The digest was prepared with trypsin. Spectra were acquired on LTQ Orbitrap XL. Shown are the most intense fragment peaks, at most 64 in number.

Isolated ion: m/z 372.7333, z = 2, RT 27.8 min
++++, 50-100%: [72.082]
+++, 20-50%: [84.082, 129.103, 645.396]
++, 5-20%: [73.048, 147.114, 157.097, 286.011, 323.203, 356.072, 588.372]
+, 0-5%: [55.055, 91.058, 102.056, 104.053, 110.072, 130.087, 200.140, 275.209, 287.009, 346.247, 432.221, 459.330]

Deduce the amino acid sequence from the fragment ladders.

Charge 2+ and m/z 372.7333 put the neutral mass of the precursor at 743.452 Da.

y-ion ladder, read starting at the C-terminus, from H2O plus a proton (19.018):
y1 147.114: +128.096 = K
y2 275.209: +128.095 = K
y3 346.247: +71.038 = A
y4 459.330: +113.083 = L/I
y5 588.372: +129.042 = E
y6 645.396: +57.024 = G
Difference between MH+ and the last y ion: 99.06 = V

With a calculated mass of 743.454 Da, VGELAKK is the matched peptide. Telling L from I takes more than these masses.

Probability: 0.99
Fragment annotation:
y1	147.114
y2	275.209
y3	346.247
y4	459.330
y5	588.372
y6	645.396
y6 2+	323.203
b2	157.097
y1-NH3	130.087
a2	129.103
internal AK	200.140
immonium V	72.082
immonium K-NH3	84.082
immonium E	102.056